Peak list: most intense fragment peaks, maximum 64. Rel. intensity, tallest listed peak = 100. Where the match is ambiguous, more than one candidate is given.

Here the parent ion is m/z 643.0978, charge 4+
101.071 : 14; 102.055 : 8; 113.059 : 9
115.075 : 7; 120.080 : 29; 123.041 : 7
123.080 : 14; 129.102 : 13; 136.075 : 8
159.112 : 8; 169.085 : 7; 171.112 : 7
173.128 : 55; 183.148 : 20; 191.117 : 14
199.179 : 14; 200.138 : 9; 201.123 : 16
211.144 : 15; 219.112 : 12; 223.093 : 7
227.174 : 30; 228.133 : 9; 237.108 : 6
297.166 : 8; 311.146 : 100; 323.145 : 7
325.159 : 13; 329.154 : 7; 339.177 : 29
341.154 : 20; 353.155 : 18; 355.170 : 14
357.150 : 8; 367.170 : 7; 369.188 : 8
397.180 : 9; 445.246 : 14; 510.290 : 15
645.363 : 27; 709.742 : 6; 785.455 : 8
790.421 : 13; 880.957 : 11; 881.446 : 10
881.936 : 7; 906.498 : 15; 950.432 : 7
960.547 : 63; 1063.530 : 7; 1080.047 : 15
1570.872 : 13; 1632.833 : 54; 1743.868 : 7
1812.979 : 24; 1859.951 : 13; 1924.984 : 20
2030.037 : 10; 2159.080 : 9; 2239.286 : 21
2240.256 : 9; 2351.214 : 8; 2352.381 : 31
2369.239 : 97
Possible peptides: {"SIPLEGLVQSELM[+15.9949]HLPSGKVGFSK": "highly likely, 90%"}
Mods: oxidation on M13 | Error: -0.0 ppm | Cleavages seen: 8 of 23 | Neutral mass: 2568.362 Da | Order not fixed by the main ion series: S1-I2, P3-L4, G6-L7, V8-Q9, S10-H14, S17-K24
Identified fragments:
101.071 : 14 "Imm-Q"; 102.055 : 8 "Imm-E"; 113.059 : 9 "?"
115.075 : 7 "?"; 120.080 : 29 "Imm-F"; 123.041 : 7 "?"
123.080 : 14 "?"; 129.102 : 13 "y1-H2O"; 136.075 : 8 "?"
159.112 : 8 "?"; 169.085 : 7 "?"; 171.112 : 7 "?"
173.128 : 55 "a2"; 183.148 : 20 "?"; 191.117 : 14 "?"
199.179 : 14 "?"; 200.138 : 9 "?"; 201.123 : 16 "b2"
211.144 : 15 "?"; 219.112 : 12 "?"; 223.093 : 7 "?"
227.174 : 30 "?"; 228.133 : 9 "?"; 237.108 : 6 "?"
297.166 : 8 "?"; 311.146 : 100 "?"; 323.145 : 7 "?"
325.159 : 13 "?"; 329.154 : 7 "?"; 339.177 : 29 "?"
341.154 : 20 "?"; 353.155 : 18 "?"; 355.170 : 14 "?"
357.150 : 8 "?"; 367.170 : 7 "?"; 369.188 : 8 "?"
397.180 : 9 "?"; 445.246 : 14 "y9-NH3++"; 510.290 : 15 "y10++"
645.363 : 27 "?"; 709.742 : 6 "?"; 785.455 : 8 "?"
790.421 : 13 "y22+++"; 880.957 : 11 "b16++"; 881.446 : 10 "?"
881.936 : 7 "?"; 906.498 : 15 "y9"; 950.432 : 7 "?"
960.547 : 63 "?"; 1063.530 : 7 "?"; 1080.047 : 15 "y20++"
1570.872 : 13 "?"; 1632.833 : 54 "y15"; 1743.868 : 7 "b16-NH3"
1812.979 : 24 "?"; 1859.951 : 13 "y17"; 1924.984 : 20 "?"
2030.037 : 10 "y19"; 2159.080 : 9 "y20"; 2239.286 : 21 "?"
2240.256 : 9 "?"; 2351.214 : 8 "y22-H2O"; 2352.381 : 31 "?"
2369.239 : 97 "y22"

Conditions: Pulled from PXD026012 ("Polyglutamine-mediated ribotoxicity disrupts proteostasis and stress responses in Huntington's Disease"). Organisms in this study: Homo sapiens and Mus musculus. The sample: method: HCD, Orbitrap MS/MS peak list (MaxQuant). The peptides come from proteins digested with trypsin. Where isotope peaks gave a fragment's charge, it was converted to its singly charged m/z.